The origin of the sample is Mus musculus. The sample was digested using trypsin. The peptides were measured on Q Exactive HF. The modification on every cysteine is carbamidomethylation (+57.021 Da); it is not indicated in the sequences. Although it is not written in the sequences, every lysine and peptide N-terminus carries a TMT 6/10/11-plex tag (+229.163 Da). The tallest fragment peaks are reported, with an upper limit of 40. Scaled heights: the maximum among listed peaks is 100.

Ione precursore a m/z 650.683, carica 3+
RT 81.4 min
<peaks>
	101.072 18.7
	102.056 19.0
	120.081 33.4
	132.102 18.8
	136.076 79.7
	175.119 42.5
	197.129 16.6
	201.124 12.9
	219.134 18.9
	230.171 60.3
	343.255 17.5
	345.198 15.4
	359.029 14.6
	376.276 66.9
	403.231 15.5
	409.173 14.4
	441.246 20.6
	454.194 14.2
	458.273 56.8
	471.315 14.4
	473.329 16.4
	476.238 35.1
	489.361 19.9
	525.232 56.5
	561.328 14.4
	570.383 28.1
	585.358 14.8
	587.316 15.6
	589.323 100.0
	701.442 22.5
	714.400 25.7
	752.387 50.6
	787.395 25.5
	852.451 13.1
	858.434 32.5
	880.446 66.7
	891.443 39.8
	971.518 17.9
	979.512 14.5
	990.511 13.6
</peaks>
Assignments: 175.119 (y1); 458.273 (y4); 587.316 (y5); 787.395 (y7); 858.434 (y8); 971.518 (y9); 345.198 (b1); 476.238 (b2); 589.323 (b3); 752.387 (b4); 880.446 (b5); 979.512 (b6); 441.246 (y4-NH3); 561.328 (a3); 852.451 (a5); 101.072 (Imm-Q); 102.056 (Imm-E); 136.076 (Imm-Y); 230.171 (intact tag)
Hits:
* DMLYQVLAAEEPSVR (very strong)
Mods: only the fixed ones
Intensity explained: 59%
Backbone bonds with an ion: 11 of 14
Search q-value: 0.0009
Species: Mus musculus